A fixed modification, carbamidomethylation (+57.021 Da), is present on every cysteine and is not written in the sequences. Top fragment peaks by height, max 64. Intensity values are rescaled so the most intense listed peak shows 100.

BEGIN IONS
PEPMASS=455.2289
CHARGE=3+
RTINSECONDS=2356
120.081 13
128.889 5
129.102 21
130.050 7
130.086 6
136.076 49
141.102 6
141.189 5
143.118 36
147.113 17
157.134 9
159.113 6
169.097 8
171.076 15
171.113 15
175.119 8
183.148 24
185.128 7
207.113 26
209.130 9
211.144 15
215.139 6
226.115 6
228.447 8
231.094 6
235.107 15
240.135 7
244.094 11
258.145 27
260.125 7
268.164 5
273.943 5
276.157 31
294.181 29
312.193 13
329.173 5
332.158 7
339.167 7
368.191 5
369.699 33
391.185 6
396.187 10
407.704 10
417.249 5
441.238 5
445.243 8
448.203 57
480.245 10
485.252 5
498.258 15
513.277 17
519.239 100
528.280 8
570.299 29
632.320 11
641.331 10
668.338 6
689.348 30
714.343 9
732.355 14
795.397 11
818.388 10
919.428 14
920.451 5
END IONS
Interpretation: YAPLTEGLAGDEK
Confidence: confident
Formula: C60H94N14O22
Matched intensity: 71%
Backbone bonds with an ion: 11 of 12
Protein: Collagen alpha-1(XIV) chain (Col14a1, A6HRH1)
Order not fixed by the main ion series: Y1-A2
Peak assignments: 129.102: y1-H2O, 130.086: y1-NH3, 136.076: imm Y, 141.102: AP-CO internal, 143.118: GL-CO internal, 147.113: y1, 157.134: LA-CO internal, 169.097: AP internal, 171.113: GL internal, 183.148: PL-CO internal, 185.128: LA internal, 207.113: a2, 211.144: PL internal, 215.139: LT internal, 235.107: b2, 244.094: AGD internal, 258.145: y2-H2O, 260.125: y5²⁺, 276.157: y2, 294.181: PLT-H2O internal, 312.193: PLT internal, 332.158: b3, 391.185: y3, 417.249: a4, 445.243: b4, 448.203: y4, 498.258: PLTEG internal, 519.239: y5, 528.280: b5-H2O, 632.320: y6, 689.348: y7, 714.343: b7-H2O, 732.355: b7, 818.388: y8, 919.428: y9

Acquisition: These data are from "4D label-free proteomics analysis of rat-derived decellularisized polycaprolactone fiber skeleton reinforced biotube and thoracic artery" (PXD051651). Source species: Rattus norvegicus. The digesting enzyme was trypsin. Fragmentation: HCD; instrument: Orbitrap Fusion.